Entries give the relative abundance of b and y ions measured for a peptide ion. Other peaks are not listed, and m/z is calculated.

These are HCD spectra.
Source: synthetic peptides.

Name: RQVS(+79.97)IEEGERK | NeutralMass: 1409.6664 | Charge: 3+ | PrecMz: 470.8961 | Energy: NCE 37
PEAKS
618.321 | 999 y5;
489.278 | 919 y4;
747.363 | 579 y6;
384.235 | 470 b3;
285.167 | 390 b2;
490.216 | 350 b8 2+;
303.214 | 170 y2;
245.143 | 120 y4 2+;
147.113 | 110 y1;
309.664 | 50 y5 2+;
432.257 | 50 y3;
152.111 | 40 y2 2+

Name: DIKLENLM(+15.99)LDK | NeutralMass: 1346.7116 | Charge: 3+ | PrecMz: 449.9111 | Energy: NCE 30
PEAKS
522.259 | 999 y4;
375.224 | 989 y3;
147.113 | 839 y1;
560.308 | 779 y9 2+;
262.140 | 699 y2;
713.383 | 470 b6;
599.340 | 430 b5;
229.118 | 350 b2;
318.175 | 290 y5 2+;
635.343 | 210 y5;
470.297 | 200 b4;
749.386 | 140 y6;
826.467 | 100 b7;
878.429 | 60 y7;
991.513 | 60 y8;
261.633 | 50 y4 2+;
357.213 | 50 b3;
973.502 | 40 b8

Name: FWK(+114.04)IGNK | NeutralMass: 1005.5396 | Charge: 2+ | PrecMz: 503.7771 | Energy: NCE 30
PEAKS
673.399 | 999 y5;
431.261 | 450 y4;
147.113 | 380 y1;
318.177 | 320 y3;
859.478 | 280 y6;
576.293 | 240 b3;
334.155 | 220 b2;
430.243 | 220 y6 2+;
261.156 | 160 y2;
689.377 | 80 b4

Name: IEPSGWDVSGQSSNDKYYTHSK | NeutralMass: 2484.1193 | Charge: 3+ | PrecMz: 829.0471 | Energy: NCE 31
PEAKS
1073.477 | 999 y19 2+;
1122.004 | 945 y20 2+;
801.363 | 729 y14 2+;
1029.961 | 661 y18 2+;
908.411 | 567 y16 2+;
243.134 | 526 b2;
850.897 | 446 y15 2+;
757.847 | 364 y13 2+;
1001.451 | 364 y17 2+;
371.204 | 283 y3;
798.378 | 270 y6;
926.473 | 270 y7;
1329.607 | 270 y11;
1601.719 | 270 y14;
635.315 | 230 y5;
665.307 | 216 y11 2+;
234.145 | 203 y2;
1242.575 | 189 y10;
472.251 | 175 y4;
1330.591 | 162 b13;
1514.687 | 149 y13;
1243.559 | 108 b12